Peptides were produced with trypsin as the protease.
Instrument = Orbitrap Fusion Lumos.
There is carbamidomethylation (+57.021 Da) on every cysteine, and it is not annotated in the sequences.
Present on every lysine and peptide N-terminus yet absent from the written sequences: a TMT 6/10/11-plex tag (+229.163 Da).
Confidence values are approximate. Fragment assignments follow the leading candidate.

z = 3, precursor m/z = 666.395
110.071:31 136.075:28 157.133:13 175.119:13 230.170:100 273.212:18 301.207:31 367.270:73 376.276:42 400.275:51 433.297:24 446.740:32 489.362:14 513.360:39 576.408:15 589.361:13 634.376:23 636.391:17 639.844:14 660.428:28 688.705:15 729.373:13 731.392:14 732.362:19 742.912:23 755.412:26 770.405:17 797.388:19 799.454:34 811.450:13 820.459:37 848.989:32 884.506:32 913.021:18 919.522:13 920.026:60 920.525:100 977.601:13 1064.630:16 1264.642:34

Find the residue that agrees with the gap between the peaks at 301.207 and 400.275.
Gap 99.068: valine (V), residue mass 99.068.

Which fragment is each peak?
cleaved tag 230.170; a1 273.212; b1 301.207; y2(2+) 367.270; y1 376.276; b2 400.275; b3 513.360; y6(2+) 589.361; b4 660.428; y8(2+) 742.912; y9(2+) 799.454; b10(2+) 811.450; b5 820.459; y10(2+) 848.989; y4 977.601; y5 1064.630; b9 1264.642

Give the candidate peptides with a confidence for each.
AVLFCLSEDKK
Reliability: 99%

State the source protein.
ADF-H domain-containing protein (MANF, A0ABI7ZQ15), residues 79 to 89.

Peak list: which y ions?
y1, y2, y4, y5, y6, y8, y9 and y10.